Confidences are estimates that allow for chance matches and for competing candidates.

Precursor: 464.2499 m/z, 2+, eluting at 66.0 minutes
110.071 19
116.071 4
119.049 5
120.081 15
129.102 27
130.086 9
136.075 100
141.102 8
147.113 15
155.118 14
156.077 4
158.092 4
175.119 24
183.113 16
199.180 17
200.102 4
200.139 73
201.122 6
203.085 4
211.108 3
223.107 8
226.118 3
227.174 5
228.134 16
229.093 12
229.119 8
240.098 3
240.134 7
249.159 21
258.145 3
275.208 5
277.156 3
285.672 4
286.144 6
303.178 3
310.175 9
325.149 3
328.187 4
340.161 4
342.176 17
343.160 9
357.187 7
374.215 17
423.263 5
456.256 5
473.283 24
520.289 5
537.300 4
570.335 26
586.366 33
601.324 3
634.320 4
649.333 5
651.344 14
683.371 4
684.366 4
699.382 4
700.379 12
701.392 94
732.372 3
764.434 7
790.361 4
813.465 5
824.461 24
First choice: YLNNLYK (confident)
Molecular formula: C44H66N10O12; Calculated mass: 926.4862 Da; Precursor error: -1.0 ppm; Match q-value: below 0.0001; Protein match: Lymphocyte antigen 75 (Ly75, Q60767); Species: Mus musculus
Fragment matches: y1-H2O+ = 129.102, y1-NH3+ = 130.086, imm(Y) = 136.075, y1+ = 147.113, a2+ = 249.159, b2+ = 277.156, y2+ = 310.175, internal LNN = 342.176, y3+ = 423.263, y4+ = 537.300, y5-NH3+ = 634.320, y5+ = 651.344, y6+ = 764.434

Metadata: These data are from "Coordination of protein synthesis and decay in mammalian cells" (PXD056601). Sample: Mus musculus. Protein digestion was performed with trypsin. Instrument: Orbitrap Exploris 480, HCD.